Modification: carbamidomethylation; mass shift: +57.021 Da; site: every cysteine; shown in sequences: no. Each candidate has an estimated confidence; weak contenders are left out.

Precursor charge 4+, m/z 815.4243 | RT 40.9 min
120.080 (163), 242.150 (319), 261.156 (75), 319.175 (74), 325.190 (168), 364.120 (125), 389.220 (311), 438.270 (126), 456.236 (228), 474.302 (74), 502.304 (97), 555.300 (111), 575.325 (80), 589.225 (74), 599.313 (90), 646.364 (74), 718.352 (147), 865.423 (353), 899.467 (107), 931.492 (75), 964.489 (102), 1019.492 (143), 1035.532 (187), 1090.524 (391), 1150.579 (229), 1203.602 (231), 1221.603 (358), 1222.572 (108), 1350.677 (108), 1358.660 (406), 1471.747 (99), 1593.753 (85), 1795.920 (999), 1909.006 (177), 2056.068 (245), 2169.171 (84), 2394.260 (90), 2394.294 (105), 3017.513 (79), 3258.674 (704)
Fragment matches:
* 319.175 = y3
* 456.236 = y4
* 555.300 = y5
* 718.352 = y6
* 964.489 = y8
* 1035.532 = y9
* 1150.579 = y10
* 1221.603 = y11
* 1358.660 = y12
* 1471.747 = y13
* 1795.920 = y16
* 599.313 = y16+++
* 1909.006 = y17
* 2056.068 = y18
* 2169.171 = y19
* 3017.513 = y27
* 242.150 = b2
* 389.220 = b3
* 502.304 = b4
* 865.423 = b7
* 1019.492 = b9
* 1090.524 = b10
* 1203.602 = b11
* 1350.677 = b12
* 2394.260 = b22
* 3258.674 = p
* 325.190 = int PVQ
* 364.120 = int TM[Oxidation]D
* 438.270 = int LPVQ
* 646.364 = int PVQLHA
* 120.080 = imm. F
Assignment: LQFITM[Oxidation]DPGALFLPVQLHADAVFYVHSGR
Assignment confidence: firm, 99%
PTMs: oxidation on M6; Elemental formula: C152H228N38O40S; Error: -0.5 ppm; Bond coverage: 20 of 28; Neutral mass: 3257.668 Da; Residues whose order the peaks leave open: L1-Q2, T5-D7, P8-G9, P14-Q16, S27-R29

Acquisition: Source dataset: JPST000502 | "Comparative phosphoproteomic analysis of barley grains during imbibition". Cleavage enzyme: trypsin. Instrument used: TripleTOF 5600.